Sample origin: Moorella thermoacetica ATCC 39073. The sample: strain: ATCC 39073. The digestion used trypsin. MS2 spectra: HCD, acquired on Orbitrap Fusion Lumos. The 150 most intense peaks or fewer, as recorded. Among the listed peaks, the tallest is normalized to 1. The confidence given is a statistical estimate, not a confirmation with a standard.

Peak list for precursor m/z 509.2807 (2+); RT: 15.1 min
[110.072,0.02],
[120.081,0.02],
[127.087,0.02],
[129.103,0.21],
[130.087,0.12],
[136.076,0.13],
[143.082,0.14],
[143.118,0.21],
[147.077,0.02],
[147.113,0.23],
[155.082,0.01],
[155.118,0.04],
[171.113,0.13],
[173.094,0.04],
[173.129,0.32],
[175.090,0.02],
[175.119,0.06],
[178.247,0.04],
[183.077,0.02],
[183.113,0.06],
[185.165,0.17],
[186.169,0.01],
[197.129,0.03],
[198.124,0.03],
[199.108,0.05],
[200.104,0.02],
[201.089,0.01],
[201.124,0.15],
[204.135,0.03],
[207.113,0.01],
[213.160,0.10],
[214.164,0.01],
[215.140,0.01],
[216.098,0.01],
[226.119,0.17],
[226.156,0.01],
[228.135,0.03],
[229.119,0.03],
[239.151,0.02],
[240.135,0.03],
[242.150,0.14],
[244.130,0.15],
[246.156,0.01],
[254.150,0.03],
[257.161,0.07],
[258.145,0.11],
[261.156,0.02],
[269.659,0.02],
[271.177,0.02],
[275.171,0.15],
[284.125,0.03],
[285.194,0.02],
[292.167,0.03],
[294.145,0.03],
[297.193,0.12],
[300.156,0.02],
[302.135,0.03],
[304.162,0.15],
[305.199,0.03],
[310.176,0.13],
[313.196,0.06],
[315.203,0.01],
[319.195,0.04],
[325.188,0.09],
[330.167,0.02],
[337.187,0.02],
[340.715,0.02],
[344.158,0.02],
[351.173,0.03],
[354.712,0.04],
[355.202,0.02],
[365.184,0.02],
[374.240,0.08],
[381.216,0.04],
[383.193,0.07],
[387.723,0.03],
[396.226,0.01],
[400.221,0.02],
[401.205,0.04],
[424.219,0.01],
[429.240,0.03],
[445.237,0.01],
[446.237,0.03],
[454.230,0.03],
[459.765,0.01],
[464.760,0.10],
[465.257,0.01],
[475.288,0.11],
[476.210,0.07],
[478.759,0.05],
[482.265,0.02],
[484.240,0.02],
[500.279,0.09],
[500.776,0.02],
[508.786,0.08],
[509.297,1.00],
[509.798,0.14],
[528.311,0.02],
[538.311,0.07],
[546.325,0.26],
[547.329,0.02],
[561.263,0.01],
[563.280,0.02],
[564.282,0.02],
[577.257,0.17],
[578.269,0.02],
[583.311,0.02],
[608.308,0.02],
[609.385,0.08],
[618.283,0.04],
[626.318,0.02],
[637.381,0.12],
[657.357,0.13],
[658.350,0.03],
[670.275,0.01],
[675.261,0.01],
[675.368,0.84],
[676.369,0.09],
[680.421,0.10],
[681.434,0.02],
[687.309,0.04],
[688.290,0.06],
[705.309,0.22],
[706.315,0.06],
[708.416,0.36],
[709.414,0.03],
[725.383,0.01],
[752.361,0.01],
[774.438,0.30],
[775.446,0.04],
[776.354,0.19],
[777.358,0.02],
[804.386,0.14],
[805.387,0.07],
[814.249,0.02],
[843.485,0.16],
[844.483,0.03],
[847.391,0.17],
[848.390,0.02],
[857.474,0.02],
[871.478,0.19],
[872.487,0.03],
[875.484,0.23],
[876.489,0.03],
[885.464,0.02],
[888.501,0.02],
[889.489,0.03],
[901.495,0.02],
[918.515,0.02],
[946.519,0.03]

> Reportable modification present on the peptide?
Nope.

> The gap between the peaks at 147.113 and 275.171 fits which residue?
The peaks are 128.058 apart, matching glutamine (Q) with residue mass 128.059.

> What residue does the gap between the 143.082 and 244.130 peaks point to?
The distance between the peaks is 101.048, which fits the residue mass of threonine (T), 101.048.

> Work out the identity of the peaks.
147.113 = y1, 275.171 = y2, 374.240 = y3, 475.288 = y4, 546.325 = y5, 675.368 = y6, 774.438 = y7, 387.723 = y7^2, 875.484 = y8, 946.519 = y9, 143.082 = b2, 244.130 = b3, 129.103 = y1-18, 130.087 = y1-17, 257.161 = y2-18, 258.145 = y2-17, 528.311 = y5-18, 657.357 = y6-18, 857.474 = y8-18, 429.240 = y8-18^2, 464.760 = y9-18^2, 226.119 = b3-18, 325.188 = b4-18, 454.230 = b5-18, 626.318 = b7-18, 725.383 = b8-18, 500.279 = precursor-18^2, 284.125 = int(EAT-18), 300.156 = int(VEA), 302.135 = int(EAT), 330.167 = int(TVE), 400.221 = int(ATVQ), 401.205 = int(ATVE), 500.776 = precursor-18^2 13C, 547.329 = y5 13C, 676.369 = y6 13C, 775.446 = y7 13C, 876.489 = y8 13C

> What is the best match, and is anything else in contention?
1) AATVEATVQK	0.99
Likely co-fragmented peptide: GLAAQTGDER, charge 2, m/z 509.25; its peaks: 171.113 = b2, 175.119 = y1, 242.150 = b3, 304.162 = y2, 476.210 = y4, 577.257 = y5, 776.354 = y7, 847.391 = y8